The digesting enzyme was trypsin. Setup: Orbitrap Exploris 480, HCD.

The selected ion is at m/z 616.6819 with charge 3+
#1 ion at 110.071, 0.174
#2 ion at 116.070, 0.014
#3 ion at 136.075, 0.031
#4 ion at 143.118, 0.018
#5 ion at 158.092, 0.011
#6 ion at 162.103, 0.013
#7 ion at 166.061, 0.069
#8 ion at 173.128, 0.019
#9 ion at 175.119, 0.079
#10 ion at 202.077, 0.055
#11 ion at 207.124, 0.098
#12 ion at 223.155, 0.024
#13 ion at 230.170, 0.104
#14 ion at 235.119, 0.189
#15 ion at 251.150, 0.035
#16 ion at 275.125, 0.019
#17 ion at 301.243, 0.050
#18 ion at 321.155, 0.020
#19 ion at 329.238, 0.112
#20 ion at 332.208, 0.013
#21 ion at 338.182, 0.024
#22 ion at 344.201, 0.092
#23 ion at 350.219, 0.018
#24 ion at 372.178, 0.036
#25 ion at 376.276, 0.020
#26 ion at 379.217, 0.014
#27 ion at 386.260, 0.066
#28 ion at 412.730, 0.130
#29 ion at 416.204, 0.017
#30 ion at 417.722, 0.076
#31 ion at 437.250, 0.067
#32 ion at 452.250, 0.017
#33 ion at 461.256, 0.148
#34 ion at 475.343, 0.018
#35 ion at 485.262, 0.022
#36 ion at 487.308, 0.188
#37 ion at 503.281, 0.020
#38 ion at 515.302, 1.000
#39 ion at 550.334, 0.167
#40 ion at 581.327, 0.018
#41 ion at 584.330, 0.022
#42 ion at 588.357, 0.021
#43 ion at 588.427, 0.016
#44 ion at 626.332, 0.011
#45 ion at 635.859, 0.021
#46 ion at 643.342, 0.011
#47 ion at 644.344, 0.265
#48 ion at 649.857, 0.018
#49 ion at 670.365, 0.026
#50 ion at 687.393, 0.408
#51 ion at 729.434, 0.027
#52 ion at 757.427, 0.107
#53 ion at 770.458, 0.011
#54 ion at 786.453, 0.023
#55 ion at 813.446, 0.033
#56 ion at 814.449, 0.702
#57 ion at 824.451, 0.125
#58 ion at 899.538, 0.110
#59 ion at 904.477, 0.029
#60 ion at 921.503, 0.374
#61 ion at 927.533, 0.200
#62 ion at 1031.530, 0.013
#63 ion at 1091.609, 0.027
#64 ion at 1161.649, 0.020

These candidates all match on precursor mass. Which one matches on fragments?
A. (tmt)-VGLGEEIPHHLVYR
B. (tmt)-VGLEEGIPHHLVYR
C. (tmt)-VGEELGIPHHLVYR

Option: C; peptide: (tmt)-VGEELGIPHHLVYR. Count of matched b and y ions: 17 for A, 19 for B and 21 for C.

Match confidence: 99%
Explained peaks:
  110.071 immonium H
  136.075 immonium Y
  158.092 y1-NH3
  175.119 y1
  207.124 internal PH-CO
  223.155 internal HL-CO
  230.170 cleaved tag
  235.119 internal PH
  251.150 internal HL
  275.125 internal HH
  301.243 a1
  321.155 y2-NH3
  329.238 b1
  338.182 y2
  344.201 y5²⁺
  350.219 internal HLV
  372.178 internal EEL
  386.260 b2
  412.730 y6²⁺
  437.250 y3
  461.256 y7²⁺
  485.262 internal IPHH
  487.308 a3
  515.302 b3
  550.334 y4
  581.327 b9²⁺
  584.330 internal PHHLV
  626.332 b4-H2O
  644.344 b4
  649.857 b10²⁺
  670.365 y5-NH3
  687.393 y5
  729.434 a5
  757.427 b5
  786.453 a6
  814.449 b6
  824.451 y6
  899.538 a7
  904.477 y7-NH3
  921.503 y7
  927.533 b7
  1091.609 y9
  1161.649 b9